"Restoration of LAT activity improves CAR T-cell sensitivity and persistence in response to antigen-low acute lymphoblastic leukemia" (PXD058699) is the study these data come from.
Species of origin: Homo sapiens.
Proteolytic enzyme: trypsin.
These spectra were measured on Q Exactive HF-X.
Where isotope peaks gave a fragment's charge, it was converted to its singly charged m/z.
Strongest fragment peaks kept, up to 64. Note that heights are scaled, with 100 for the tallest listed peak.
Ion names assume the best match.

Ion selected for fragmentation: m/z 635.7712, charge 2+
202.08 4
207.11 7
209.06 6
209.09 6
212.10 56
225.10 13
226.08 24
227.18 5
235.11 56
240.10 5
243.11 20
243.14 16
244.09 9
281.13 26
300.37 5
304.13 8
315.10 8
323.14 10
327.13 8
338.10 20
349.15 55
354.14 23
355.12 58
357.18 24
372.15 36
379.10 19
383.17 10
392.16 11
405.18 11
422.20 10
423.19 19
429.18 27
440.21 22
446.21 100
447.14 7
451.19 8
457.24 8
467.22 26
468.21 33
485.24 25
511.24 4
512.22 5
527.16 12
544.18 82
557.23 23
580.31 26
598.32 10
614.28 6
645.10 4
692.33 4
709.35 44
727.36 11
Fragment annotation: y4 544.18, b2 +QN 243.11, b3 +E 372.15, b4 +L 485.24, b5 +L 598.32, b6 +E 727.36, y2-H3PO4 235.11, y3-H3PO4 349.15, y4-H3PO4 446.21, y4-NH3 527.16, b2-H2O 225.10, b2-NH3 226.08, b3-H2O 354.14, b3-NH3 355.12, b4-H2O 467.22, b4-NH3 468.21, b5-H2O 580.31, b6-H2O 709.35, a4 457.24, PN internal 212.10, LL internal 227.18, EL internal 243.14, NE internal 244.09, NEL internal 357.18, PNS[Phospho] internal 379.10
Suggested sequence: QNELLEPNS[Phospho]F [99%]
Modifications: phosphorylation on S9; Cleavages seen: 5 of 9; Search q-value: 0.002; Taxon: Homo sapiens; Neutral mass: 1269.528 Da